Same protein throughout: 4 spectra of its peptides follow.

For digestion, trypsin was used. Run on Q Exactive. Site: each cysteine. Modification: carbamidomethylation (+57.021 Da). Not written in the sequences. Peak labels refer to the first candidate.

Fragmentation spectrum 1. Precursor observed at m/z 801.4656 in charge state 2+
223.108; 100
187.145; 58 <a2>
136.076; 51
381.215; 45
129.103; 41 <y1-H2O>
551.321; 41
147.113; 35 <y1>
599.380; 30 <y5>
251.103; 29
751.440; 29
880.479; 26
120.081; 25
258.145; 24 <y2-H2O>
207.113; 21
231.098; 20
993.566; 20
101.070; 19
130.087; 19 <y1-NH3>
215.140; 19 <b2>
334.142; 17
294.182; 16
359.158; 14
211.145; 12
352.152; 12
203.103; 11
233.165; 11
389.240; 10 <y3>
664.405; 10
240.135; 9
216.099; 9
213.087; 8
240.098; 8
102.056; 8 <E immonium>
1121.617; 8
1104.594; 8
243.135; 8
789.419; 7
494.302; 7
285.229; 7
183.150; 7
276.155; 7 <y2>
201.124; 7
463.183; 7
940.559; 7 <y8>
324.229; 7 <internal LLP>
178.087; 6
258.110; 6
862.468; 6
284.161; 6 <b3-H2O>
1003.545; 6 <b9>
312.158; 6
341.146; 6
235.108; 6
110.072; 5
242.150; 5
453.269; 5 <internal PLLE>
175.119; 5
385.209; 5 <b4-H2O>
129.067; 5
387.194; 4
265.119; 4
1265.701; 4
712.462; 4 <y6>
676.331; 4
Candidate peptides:
* TISTMKDLLPLLEK: 0.99
Apparently also in the isolation window: SYTEQLESIGISFK [z=2] - 251.103 -> b2; 294.182 -> y2; 352.152 -> b3; 381.215 -> y3; 494.302 -> y4; 551.321 -> y5; 664.405 -> y6; 751.440 -> y7; 880.479 -> y8; 993.566 -> y9; 1121.617 -> y10

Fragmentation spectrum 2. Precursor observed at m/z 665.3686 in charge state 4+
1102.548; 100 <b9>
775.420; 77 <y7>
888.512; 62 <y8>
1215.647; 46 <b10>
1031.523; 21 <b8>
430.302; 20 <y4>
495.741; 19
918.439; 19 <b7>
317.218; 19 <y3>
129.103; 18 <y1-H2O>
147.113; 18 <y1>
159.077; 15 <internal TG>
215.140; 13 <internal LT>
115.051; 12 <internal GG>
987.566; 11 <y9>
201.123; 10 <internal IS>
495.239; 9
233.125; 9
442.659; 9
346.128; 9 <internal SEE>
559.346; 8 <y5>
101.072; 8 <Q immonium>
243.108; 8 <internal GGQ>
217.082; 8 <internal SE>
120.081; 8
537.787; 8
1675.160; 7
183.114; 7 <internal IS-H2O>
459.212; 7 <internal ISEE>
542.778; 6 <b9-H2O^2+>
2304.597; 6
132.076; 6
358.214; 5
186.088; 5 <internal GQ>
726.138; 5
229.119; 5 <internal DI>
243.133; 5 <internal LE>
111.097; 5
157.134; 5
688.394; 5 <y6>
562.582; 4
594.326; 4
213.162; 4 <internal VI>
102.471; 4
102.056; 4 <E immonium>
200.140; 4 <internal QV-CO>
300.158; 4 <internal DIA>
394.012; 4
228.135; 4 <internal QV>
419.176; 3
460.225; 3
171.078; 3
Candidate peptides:
* RKEM[Oxidation]LEDIAILTGGQVISEELGLK: 0.99

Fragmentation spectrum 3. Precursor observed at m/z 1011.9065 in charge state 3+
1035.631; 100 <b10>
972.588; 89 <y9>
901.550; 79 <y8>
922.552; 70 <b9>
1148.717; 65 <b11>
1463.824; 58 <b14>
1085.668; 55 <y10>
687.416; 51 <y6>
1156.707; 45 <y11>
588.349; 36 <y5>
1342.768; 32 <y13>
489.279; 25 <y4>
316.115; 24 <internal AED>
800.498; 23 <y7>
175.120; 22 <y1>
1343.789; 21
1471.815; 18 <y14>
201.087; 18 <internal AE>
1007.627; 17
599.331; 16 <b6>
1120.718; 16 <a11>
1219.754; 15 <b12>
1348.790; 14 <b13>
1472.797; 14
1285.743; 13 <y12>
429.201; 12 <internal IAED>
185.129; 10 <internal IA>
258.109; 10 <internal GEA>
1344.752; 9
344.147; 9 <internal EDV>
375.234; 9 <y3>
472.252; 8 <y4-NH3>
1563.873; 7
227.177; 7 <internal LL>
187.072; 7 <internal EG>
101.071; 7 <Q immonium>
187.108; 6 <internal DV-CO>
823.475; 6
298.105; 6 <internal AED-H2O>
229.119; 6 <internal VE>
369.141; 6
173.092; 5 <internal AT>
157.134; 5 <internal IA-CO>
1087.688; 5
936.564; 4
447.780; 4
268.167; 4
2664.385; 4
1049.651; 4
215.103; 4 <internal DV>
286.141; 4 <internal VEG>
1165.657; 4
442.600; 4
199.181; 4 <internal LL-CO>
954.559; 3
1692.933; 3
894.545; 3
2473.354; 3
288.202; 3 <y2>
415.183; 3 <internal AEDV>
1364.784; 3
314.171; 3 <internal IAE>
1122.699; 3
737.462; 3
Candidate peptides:
* VAQSGRPLLIIAEDVEGEALATLVVNSLR: 0.99

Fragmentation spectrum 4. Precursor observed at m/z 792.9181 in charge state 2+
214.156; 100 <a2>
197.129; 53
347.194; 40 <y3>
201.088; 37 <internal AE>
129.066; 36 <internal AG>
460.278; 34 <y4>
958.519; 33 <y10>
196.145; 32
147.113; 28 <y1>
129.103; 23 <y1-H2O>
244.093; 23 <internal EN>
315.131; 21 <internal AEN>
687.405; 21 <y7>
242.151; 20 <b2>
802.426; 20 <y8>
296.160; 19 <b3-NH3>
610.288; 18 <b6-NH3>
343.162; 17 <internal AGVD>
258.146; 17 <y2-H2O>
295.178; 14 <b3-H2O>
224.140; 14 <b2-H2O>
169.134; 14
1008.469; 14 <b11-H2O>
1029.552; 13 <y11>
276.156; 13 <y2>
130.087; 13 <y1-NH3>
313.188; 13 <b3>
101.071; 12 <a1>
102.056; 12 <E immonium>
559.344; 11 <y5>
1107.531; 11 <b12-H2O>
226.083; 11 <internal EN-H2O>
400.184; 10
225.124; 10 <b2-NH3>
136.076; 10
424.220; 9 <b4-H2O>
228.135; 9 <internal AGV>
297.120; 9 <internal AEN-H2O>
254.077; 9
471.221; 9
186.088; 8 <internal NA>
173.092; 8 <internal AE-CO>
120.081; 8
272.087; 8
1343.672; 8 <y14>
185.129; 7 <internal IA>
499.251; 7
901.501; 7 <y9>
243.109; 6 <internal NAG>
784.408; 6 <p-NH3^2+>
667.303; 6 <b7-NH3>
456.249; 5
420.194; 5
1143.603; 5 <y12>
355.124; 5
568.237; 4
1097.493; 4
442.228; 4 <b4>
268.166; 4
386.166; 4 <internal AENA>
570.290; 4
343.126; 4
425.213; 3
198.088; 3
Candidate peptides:
* QIAENAGVDGAVIAEK: 0.99

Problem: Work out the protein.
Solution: Chaperonin GroEL (groEL, A0AA87TFM2, Treponema medium).

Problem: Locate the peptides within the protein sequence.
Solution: TISTMKDLLPLLEK (225-238), VAQSGRPLLIIAEDVEGEALATLVVNSLR (239-267), RKEMLEDIAILTGGQVISEELGLK (284-307), QIAENAGVDGAVIAEK (454-469).

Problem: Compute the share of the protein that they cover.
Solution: 83 of 544 residues; coverage 15%.